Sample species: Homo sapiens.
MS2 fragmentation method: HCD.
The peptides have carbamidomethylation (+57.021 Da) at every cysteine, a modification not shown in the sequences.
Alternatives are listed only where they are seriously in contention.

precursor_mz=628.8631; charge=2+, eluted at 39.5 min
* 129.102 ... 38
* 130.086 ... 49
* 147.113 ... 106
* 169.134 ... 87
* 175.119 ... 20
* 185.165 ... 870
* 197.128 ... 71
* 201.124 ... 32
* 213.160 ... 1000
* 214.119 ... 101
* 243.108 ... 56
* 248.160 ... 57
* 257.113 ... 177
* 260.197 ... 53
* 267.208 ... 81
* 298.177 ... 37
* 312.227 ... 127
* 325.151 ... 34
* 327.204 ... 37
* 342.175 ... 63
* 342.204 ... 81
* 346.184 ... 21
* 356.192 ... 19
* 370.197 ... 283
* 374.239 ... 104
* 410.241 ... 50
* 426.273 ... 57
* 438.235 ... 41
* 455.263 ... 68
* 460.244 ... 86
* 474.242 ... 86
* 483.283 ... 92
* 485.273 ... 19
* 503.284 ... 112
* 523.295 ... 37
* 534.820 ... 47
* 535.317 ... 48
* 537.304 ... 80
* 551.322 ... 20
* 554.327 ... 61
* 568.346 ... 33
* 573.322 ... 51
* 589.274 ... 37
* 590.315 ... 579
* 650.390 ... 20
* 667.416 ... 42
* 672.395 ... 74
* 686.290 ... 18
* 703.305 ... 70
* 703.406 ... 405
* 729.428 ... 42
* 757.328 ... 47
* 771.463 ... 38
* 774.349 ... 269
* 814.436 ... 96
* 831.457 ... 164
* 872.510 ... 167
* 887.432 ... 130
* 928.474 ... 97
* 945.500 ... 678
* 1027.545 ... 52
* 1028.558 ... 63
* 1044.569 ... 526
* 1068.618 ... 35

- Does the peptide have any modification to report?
  Modifications to report: none.

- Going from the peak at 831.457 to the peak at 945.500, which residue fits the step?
  Gap of 114.043 observed, consistent with residue mass 114.043 for asparagine (N).

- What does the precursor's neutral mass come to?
  1255.712 Da, where the mass equals 2 times (m/z − 1.00728).

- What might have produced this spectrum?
  - VLVNQLSENLK | 0.99

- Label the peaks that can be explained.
  147.11 y1
260.20 y2
374.24 y3
503.28 y4
590.32 y5
831.46 y7
945.50 y8
1044.57 y9
213.16 b2
312.23 b3
426.27 b4
554.33 b5
667.42 b6
129.10 y1-H2O
130.09 y1-NH3
485.27 y4-H2O
814.44 y7-NH3
928.47 y8-NH3
1027.55 y9-NH3
537.30 b5-NH3
650.39 b6-NH3
185.17 a2
201.12 int LS
214.12 int VN
243.11 int NQ
327.20 int LVN
342.18 int VNQ
356.19 int NQL
455.26 int LVNQ

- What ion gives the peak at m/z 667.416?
  mz=667.416; ion=b6; description=the first 6 residues (VLVNQL), charge 1+